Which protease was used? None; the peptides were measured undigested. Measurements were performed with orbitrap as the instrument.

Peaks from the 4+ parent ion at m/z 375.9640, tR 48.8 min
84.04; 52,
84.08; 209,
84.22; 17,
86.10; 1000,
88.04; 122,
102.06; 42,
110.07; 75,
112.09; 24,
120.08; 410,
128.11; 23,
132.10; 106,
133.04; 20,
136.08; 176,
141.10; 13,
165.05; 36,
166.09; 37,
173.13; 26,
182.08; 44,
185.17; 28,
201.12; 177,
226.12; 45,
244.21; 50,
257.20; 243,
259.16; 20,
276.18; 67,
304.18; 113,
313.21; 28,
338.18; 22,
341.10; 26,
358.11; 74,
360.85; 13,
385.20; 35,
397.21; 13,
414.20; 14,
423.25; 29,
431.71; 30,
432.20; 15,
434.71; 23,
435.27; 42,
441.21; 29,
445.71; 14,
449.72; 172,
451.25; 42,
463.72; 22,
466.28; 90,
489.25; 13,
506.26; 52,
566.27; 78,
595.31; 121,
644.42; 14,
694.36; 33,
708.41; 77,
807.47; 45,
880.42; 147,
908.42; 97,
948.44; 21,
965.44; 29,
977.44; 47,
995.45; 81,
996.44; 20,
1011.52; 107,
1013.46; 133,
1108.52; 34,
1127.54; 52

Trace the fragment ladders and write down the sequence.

A precursor at m/z 375.9640 with charge 4+ means a neutral mass of 1499.827 Da.

y ladder as read from the C-terminus, with water plus a proton (19.018) as the base:
y1 182.08: +163.06 = Y
y2 338.18: +156.10 = R
y3 466.28: +128.10 = K
y4 595.31: +129.03 = E
y5 708.41: +113.10 = L/I
y6 807.47: +99.06 = V
Whole peptide (MH+) minus the last y ion: 693.36 = a stretch of undetermined residues

Take a proton (1.007) as the start and read the b series from the N-terminus:
b2 304.18: +303.17 = a gap that may be F + R (this step gives no order)
b3 451.25: +147.07 = F
b4 566.27: +115.02 = D
b5 694.36: +128.09 = K

From these steps alone: (303.17 Da)FDKVLEKRY. L = Leu or Ile.

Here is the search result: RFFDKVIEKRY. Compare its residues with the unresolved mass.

303.17: RF, 303.170 by calculation
Its calculated mass is 1499.825 Da, and the precursor gives 1499.827.

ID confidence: secure
Ions assigned: 182.08 = y1, 338.18 = y2, 466.28 = y3, 595.31 = y4, 708.41 = y5, 807.47 = y6, 304.18 = b2, 451.25 = b3, 566.27 = b4, 694.36 = b5, 276.18 = a2, 423.25 = a3, 84.04 = imm E-H2O, 84.08 = imm K-NH3, 86.10 = imm L/I, 88.04 = imm D, 102.06 = imm E, 112.09 = imm R-NH3, 120.08 = imm F, 136.08 = imm Y